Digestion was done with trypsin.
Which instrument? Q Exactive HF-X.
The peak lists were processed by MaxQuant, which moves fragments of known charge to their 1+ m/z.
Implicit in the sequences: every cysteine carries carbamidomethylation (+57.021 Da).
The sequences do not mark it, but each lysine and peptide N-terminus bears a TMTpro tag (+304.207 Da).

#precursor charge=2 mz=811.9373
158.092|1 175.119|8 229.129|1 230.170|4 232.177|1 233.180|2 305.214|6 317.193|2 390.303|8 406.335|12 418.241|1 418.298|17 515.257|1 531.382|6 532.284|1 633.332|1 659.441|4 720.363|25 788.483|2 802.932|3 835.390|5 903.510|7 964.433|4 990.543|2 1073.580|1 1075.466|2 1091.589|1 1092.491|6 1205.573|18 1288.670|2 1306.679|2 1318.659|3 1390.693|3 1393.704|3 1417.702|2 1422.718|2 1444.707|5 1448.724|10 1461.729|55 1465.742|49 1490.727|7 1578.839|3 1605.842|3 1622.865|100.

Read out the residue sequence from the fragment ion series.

The precursor's neutral mass is 1621.860 Da, given m/z 811.9373 and charge 2+.

y-ion series, C-terminus onward, starting at 19.018 (water plus a proton):
y1 175.119: +156.101 = R
y3 317.193: +142.074 = possibly A + A
y4 418.241: +101.048 = T
y5 532.284: +114.043 = N
y6 633.332: +101.048 = T
y7 720.363: +87.031 = S
y8 835.390: +115.027 = D
y9 964.433: +129.043 = E
y10 1092.491: +128.058 = Q
y11 1205.573: +113.082 = L/I
Remainder from the last y ion to MH+: 417.29 = L/I with the terminal +304.21

Series: b; read from: N-terminus; start: a proton (1.007):
b1 418.298: +417.291 = L/I with the terminal +304.21
b2 531.382: +113.084 = L/I
b3 659.441: +128.059 = Q
b4 788.483: +129.042 = E
b5 903.510: +115.027 = D
b6 990.543: +87.033 = S
b7 1091.589: +101.046 = T
b9 1306.679: +215.090 = possibly N + T, or Q + S (order not shown)
How far from the last b ion to MH+ minus water? 298.18 = an unread stretch

So far the sequence reads LLQEDSTNT<142.074>R, with masses in place of the unread parts. Each L may be isoleucine.

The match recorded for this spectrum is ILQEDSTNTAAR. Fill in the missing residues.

142.074: AA, 142.074 by calculation
Whole peptide: calculated 1621.860 Da, measured 1621.860.

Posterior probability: 99%
Explained peaks: y1-17 (158.092), y1 (175.119), y2-17 (229.129), whole tag (305.214), y3 (317.193), a1 (390.303), y4 (418.241), b1 (418.298), y5-17 (515.257), b2 (531.382), y5 (532.284), y6 (633.332), b3 (659.441), y7 (720.363), b4 (788.483), precursor-18^2 (802.932), y8 (835.390), b5 (903.510), y9 (964.433), b6 (990.543), b7-18 (1073.580), y10-17 (1075.466), b7 (1091.589), y10 (1092.491), y11 (1205.573), b9-18 (1288.670), b9 (1306.679), precursor (1622.865)